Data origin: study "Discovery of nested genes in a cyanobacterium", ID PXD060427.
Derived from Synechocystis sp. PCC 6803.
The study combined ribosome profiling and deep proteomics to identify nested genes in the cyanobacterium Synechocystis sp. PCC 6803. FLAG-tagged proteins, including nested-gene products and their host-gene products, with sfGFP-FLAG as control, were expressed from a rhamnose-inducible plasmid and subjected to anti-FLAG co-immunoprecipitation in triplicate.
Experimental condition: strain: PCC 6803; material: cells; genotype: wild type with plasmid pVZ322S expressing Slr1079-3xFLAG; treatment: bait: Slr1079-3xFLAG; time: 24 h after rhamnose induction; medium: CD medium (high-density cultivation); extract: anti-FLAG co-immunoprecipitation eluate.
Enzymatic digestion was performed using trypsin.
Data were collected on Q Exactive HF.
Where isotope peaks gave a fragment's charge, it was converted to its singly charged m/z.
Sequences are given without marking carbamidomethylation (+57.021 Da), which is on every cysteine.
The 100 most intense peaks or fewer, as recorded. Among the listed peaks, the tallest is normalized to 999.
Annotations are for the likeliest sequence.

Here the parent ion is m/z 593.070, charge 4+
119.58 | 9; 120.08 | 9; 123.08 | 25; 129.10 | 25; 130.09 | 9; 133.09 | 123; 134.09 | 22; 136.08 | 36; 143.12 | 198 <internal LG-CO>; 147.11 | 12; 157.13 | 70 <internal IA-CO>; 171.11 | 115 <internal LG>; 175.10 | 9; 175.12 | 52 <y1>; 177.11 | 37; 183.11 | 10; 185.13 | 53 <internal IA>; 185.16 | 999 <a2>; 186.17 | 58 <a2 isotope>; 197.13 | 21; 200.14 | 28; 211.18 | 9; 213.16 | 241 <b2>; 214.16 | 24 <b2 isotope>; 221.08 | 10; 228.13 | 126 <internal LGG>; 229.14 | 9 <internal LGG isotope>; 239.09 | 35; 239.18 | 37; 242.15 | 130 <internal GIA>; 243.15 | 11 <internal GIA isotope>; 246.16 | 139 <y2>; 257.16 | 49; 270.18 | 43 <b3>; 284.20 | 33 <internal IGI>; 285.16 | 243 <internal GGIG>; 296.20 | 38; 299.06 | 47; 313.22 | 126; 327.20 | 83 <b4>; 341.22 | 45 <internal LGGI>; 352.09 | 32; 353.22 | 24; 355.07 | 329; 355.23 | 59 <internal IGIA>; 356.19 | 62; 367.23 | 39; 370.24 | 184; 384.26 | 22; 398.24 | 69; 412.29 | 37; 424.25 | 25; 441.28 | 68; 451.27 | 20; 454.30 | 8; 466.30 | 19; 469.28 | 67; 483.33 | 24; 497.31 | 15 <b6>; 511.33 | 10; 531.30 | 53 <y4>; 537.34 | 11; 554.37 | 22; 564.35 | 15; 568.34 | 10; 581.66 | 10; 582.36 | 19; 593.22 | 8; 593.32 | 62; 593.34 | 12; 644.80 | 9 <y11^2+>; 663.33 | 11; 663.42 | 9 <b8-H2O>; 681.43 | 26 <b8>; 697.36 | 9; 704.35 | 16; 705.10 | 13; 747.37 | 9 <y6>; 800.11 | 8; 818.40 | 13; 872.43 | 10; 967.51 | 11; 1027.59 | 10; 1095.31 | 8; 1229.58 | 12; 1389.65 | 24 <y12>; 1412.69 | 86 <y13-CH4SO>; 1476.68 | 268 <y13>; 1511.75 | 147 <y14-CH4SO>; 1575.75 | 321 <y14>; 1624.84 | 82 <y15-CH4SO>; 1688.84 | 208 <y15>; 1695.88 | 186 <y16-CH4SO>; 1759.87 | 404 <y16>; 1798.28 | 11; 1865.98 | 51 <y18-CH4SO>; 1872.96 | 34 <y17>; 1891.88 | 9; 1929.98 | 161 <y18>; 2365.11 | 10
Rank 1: VLGGIGIAIVSTSHGIM(ox)TDREAR
ID confidence: 99%
Next best: nothing close
Calculated mass: 2368.2533 Da
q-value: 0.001
Species: Synechocystis sp.
Neutral mass: 2368.251 Da